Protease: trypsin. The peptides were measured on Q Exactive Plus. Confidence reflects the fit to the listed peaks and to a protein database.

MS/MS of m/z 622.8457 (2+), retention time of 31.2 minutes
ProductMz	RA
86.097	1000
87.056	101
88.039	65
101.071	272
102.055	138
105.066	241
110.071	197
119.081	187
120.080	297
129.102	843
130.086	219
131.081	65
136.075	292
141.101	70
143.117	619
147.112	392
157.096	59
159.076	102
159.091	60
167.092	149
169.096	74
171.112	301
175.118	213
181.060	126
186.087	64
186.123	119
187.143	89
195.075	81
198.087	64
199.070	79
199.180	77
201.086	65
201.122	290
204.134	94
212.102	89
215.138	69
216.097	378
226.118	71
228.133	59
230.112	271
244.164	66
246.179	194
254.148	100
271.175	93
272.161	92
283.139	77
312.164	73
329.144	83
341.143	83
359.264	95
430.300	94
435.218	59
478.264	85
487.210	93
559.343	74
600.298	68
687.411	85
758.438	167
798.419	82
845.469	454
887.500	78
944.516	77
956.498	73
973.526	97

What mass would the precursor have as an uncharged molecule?
First m/z − 1.00728, then × 2: 1243.677 Da.

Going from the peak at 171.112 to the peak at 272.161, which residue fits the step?
For a gap of 101.049, the match is threonine (T), with residue mass 101.048.

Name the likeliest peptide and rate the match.
GLTQSAQEAIVK
Estimated confidence: 0.99

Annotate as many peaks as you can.
imm L/I at 86.097 | imm Q at 101.071 | imm E at 102.055 | y1-18 at 129.102 | y1-17 at 130.086 | a2 at 143.117 | y1 at 147.112 | b2 at 171.112 | a3 at 244.164 | y2 at 246.179 | b3-18 at 254.148 | b3 at 272.161 | int(AQE) at 329.144 | y3 at 359.264 | y4 at 430.300 | y9-18^2 at 478.264 | y5 at 559.343 | y7 at 758.438 | y8 at 845.469 | y9-17 at 956.498 | y9 at 973.526

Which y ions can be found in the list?
y1, y2, y3, y4, y5, y7, y8 and y9.